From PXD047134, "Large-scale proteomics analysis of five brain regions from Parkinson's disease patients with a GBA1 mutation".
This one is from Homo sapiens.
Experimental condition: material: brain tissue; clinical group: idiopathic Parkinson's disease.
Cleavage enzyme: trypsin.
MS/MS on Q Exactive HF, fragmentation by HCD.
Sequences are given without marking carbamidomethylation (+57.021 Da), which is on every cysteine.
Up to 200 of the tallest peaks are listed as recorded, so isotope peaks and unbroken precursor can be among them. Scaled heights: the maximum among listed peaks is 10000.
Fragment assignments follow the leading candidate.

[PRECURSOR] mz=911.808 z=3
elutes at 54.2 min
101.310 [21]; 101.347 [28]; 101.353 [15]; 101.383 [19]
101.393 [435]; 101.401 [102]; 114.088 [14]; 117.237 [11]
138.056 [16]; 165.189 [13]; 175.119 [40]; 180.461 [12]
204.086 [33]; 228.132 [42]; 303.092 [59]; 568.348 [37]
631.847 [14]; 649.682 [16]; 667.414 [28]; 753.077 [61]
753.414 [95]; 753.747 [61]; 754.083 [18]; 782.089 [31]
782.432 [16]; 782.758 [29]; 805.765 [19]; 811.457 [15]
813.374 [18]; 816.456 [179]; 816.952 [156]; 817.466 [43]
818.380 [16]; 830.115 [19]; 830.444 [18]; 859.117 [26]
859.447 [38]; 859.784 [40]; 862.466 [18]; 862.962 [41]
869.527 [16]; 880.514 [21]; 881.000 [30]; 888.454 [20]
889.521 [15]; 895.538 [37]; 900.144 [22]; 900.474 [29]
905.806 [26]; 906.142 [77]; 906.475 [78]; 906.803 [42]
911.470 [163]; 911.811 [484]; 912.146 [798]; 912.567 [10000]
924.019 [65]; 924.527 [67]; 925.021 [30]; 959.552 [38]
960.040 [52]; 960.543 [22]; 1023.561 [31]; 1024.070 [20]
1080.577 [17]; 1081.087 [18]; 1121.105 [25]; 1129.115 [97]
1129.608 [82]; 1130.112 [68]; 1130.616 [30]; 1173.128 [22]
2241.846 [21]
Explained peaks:
175.119 y(1)
816.456 y(16)²⁺
880.514 y(17)²⁺
924.019 y(18)²⁺
959.552 y(19)²⁺
1023.561 y(20)²⁺
1080.577 y(21)²⁺
1129.115 y(22)²⁺
859.117 y(26)³⁺
905.806 precursor-H2O³⁺
906.142 precursor-NH3³⁺
911.811 precursor³⁺
816.952 y(16)²⁺+i
859.447 y(26)³⁺+i
859.784 y(26)³⁺+2i
906.475 precursor-NH3³⁺+i
906.803 precursor-NH3³⁺+2i
912.146 precursor³⁺+i
924.527 y(18)²⁺+i
925.021 y(18)²⁺+2i
1024.070 y(20)²⁺+i
1081.087 y(21)²⁺+i
1129.608 y(22)²⁺+i
1130.112 y(22)²⁺+2i
1130.616 y(22)²⁺+3i
Proposed peptide: ASSGSSPNQASKPGATLASQPRPPVQGR
Est. probability: 0.90
Also possible: none found
Molecular formula: C113H189N39O40
Calculated mass: 2732.3954 Da
Matched intensity: 18%
Protein match: Synapsin-3 (SYN3, O14994)
Residues: 490-517
Measured neutral mass: 2732.402 Da